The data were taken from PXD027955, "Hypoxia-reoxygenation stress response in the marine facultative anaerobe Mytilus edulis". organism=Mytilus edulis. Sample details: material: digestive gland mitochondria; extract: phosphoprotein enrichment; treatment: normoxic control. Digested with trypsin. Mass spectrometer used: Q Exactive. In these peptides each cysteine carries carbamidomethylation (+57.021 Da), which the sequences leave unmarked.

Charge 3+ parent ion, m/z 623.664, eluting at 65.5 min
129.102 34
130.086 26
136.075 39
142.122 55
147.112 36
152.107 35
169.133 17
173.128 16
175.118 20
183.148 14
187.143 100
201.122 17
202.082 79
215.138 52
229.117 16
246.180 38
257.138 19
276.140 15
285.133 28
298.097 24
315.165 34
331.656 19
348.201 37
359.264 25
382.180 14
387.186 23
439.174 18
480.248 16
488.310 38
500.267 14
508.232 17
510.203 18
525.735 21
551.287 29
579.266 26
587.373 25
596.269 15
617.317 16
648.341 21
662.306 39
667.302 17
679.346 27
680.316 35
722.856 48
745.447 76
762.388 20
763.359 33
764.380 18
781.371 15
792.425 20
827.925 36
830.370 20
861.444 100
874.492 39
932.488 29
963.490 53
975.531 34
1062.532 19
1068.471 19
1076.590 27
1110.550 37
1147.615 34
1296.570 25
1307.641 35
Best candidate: LTPLHCATTEGTVEIVK
Match probability: 0.99
Not ruled out: nothing close
Mods: only the fixed ones
Elemental formula: C81H137N21O27S
Matched intensity: 43%
Cleavages seen: 13 of 16
Source protein: TRPA1 (MEDL_34026, A0A8S3SII9)
Residues: 340-356
Taxon: Mytilus edulis
Stretches of unproven order: L1-T2, P3-L4, G11-T12
Annotated peaks:
129.102 34 y1-H2O
130.086 26 y1-NH3
136.075 39 none
142.122 55 none
147.112 36 y1
152.107 35 none
169.133 17 none
173.128 16 none
175.118 20 none
183.148 14 none
187.143 100 a2
201.122 17 none
202.082 79 none
215.138 52 b2
229.117 16 none
246.180 38 y2
257.138 19 none
276.140 15 none
285.133 28 none
298.097 24 none
315.165 34 none
331.656 19 none
348.201 37 PLH internal
359.264 25 y3
382.180 14 none
387.186 23 EGTV internal
439.174 18 none
480.248 16 none
488.310 38 y4
500.267 14 none
508.232 17 PLHC internal
510.203 18 none
525.735 21 none
551.287 29 none
579.266 26 PLHCA internal
587.373 25 y5
596.269 15 none
617.317 16 none
648.341 21 none
662.306 39 none
667.302 17 none
679.346 27 none
680.316 35 PLHCAT internal
722.856 48 y13++
745.447 76 y7
762.388 20 none
763.359 33 none
764.380 18 none
781.371 15 none
792.425 20 none
827.925 36 y15++
830.370 20 none
861.444 100 none
874.492 39 y8
932.488 29 none
963.490 53 none
975.531 34 y9
1062.532 19 none
1068.471 19 none
1076.590 27 y10
1110.550 37 none
1147.615 34 y11
1296.570 25 none
1307.641 35 y12